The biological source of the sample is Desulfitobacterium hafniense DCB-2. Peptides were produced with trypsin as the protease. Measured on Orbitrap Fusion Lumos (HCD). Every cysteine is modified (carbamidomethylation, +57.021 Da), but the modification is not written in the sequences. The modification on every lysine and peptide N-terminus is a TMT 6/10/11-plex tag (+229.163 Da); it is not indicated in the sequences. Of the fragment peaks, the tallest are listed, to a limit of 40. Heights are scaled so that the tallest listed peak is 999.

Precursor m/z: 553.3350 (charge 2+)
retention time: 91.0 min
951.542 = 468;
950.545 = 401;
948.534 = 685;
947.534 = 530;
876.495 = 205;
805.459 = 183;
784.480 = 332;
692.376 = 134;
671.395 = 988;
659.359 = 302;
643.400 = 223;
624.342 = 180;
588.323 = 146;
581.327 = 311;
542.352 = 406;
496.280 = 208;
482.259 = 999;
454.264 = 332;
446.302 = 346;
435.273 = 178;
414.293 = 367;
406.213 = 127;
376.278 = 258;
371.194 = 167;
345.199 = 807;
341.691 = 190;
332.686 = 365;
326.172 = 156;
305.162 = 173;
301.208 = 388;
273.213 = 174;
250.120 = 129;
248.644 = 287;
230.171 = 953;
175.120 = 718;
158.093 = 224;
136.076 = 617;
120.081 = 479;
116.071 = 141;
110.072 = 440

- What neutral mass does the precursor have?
  By the relation M = (m/z − 1.00728) × 2, M is 1104.655 Da.

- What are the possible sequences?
  ALQEIFR (very high)

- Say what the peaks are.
  immonium F 120.081; y1-17 158.093; y1 175.120; tag ion 230.171; a1 273.213; b1 301.208; y2-17 305.162; int(LQE) 371.194; b2 414.293; y3 435.273; b3 542.352; a4 643.400; b4 671.395; y5 692.376; b5 784.480; y6 805.459

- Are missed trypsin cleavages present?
  Missed sites: 0.

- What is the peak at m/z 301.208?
  Ion: b1. m/z: 301.208. Corresponds to the first residue (A), charge 1+.

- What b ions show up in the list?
  b1, b2, b3, b4 and b5.